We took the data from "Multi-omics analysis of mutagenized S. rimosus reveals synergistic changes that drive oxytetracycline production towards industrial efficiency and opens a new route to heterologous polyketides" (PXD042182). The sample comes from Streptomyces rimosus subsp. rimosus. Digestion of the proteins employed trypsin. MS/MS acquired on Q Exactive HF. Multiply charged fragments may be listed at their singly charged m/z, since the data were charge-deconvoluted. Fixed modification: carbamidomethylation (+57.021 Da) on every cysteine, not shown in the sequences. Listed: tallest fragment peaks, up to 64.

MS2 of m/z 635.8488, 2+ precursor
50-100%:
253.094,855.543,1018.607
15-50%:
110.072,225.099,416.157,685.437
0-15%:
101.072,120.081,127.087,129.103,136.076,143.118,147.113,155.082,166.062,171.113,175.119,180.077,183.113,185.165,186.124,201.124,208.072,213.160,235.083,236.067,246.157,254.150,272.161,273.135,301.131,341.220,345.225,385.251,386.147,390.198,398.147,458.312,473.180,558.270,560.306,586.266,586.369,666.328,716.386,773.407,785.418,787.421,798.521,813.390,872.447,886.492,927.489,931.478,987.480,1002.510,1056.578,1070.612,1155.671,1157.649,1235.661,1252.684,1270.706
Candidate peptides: {"DHYGLVQLVAR": "confident"}
Formula: C57H91N17O16 | Error: +0.1 ppm | Explained intensity: 72% | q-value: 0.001 | From protein: Aspartate--tRNA ligase (aspS, A0ABY3Z2Y7) | Location: 43-53 | Protein's organism: Streptomyces rimosus | Neutral mass: 1269.683 Da | Residues the ladder does not order: none
Labelled peaks:
| m/z | ion |
|---|---|
| 175.119 | y1 |
| 246.157 | y2 |
| 345.225 | y3 |
| 458.312 | y4 |
| 586.369 | y5 |
| 685.437 | y6 |
| 798.521 | y7 |
| 855.543 | y8 |
| 1018.607 | y9 |
| 1155.671 | y10 |
| 253.094 | b2 |
| 416.157 | b3 |
| 473.180 | b4 |
| 586.266 | b5 |
| 813.390 | b7 |
| 235.083 | b2-H2O |
| 398.147 | b3-H2O |
| 225.099 | a2 |
| 558.270 | a5 |
| 143.118 | GL-CO internal |
| 171.113 | GL internal |
| 185.165 | LV-CO internal |
| 213.160 | LV internal |
| 273.135 | HY-CO internal |
| 301.131 | HY internal |
| 341.220 | LVQ internal |
| 101.072 | Imm-Q |
| 110.072 | Imm-H |
| 136.076 | Imm-Y |